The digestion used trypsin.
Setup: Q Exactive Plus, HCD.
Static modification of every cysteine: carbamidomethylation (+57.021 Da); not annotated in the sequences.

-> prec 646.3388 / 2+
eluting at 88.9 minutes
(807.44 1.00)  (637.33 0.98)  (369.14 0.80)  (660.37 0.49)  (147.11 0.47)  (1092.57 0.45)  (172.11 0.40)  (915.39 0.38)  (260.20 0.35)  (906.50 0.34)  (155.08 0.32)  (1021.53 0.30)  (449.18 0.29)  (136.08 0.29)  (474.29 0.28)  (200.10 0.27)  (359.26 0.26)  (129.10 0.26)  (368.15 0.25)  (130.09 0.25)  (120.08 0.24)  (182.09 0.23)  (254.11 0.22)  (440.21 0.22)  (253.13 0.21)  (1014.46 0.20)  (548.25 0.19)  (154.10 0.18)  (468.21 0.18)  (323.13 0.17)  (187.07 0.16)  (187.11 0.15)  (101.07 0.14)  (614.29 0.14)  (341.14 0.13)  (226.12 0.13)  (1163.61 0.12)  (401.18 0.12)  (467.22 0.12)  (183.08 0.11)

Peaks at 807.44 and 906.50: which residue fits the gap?
The match is valine (V): gap 99.06, residue mass 99.07.

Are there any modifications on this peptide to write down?
No, nothing to report.

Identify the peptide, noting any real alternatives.
QAADVFWDVLK
Estimated confidence: almost certain, 99%
Could also be: none

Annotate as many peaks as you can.
147.11 = y1 +K; 260.20 = y2 +L; 359.26 = y3 +V; 474.29 = y4 +D; 660.37 = y5 +W; 807.44 = y6 +F; 906.50 = y7 +V; 1021.53 = y8 +D; 1092.57 = y9 +A; 1163.61 = y10 +A; 200.10 = b2 +QA; 129.10 = y1-H2O; 130.09 = y1-NH3; 182.09 = b2-H2O; 183.08 = b2-NH3; 253.13 = b3-H2O; 254.11 = b3-NH3; 368.15 = b4-H2O; 369.14 = b4-NH3; 467.22 = b5-H2O; 468.21 = b5-NH3; 614.29 = b6-H2O; 915.39 = b8-H2O; 1014.46 = b9-H2O; 101.07 = a1; 172.11 = a2; 637.33 = parent-H2O++; 187.07 = internal AD; 401.18 = internal WDV; 449.18 = internal FWD; 548.25 = internal DVFW; 120.08 = immonium F

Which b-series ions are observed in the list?
b2.